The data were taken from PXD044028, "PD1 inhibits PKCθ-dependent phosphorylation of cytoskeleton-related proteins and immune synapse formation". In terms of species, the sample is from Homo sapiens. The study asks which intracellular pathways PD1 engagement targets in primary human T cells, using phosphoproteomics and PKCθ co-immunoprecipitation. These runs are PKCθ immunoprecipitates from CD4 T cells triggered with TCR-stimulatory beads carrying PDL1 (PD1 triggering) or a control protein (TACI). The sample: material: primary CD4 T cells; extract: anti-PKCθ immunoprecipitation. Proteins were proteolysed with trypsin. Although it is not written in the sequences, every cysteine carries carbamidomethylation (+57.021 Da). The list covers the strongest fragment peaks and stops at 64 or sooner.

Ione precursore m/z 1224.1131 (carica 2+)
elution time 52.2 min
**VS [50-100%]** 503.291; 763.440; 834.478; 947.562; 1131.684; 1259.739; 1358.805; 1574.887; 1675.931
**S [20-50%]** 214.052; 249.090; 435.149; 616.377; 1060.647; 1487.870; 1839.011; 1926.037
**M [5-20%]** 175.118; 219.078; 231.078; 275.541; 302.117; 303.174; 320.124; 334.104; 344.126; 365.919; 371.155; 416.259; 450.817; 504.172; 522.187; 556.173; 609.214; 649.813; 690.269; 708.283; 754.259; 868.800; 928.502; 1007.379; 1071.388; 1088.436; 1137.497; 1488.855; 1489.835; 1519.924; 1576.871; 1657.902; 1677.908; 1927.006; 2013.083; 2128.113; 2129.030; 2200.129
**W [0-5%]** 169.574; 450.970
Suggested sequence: TM(+15.99)ADSSYTSEVQAILAFLSLQR
Estimated probability: 0.99
Theoretical neutral mass: 2446.2050 Da | Precursor mass error: +2.7 ppm | Organism: Homo sapiens
Labelled peaks:
y1+ 175.118
y2+ 303.174
y3+ 416.259
y4+ 503.291
y5+ 616.377
y6+ 763.440
y7+ 834.478
y8+ 947.562
y9+ 1060.647
y10+ 1131.684
y11+ 1259.739
y12+ 1358.805
y13+ 1487.870
y14+ 1574.887
y15+ 1675.931
y16+ 1839.011
y17+ 1926.037
y18+ 2013.083
y19+ 2128.113
b2+ 249.090
b3+ 320.124
b4+ 435.149
b5+ 522.187
b6+ 609.214
y15-H2O+ 1657.902
b2-H2O+ 231.078
b3-H2O+ 302.117
b4-CH4SO+ 371.155
b5-H2O+ 504.172
b7-CH4SO+ 708.283
b7-H2O+ 754.259
b10-H2O+ 1071.388
internal M(+15.99)A 219.078
internal M(+15.99)AD 334.104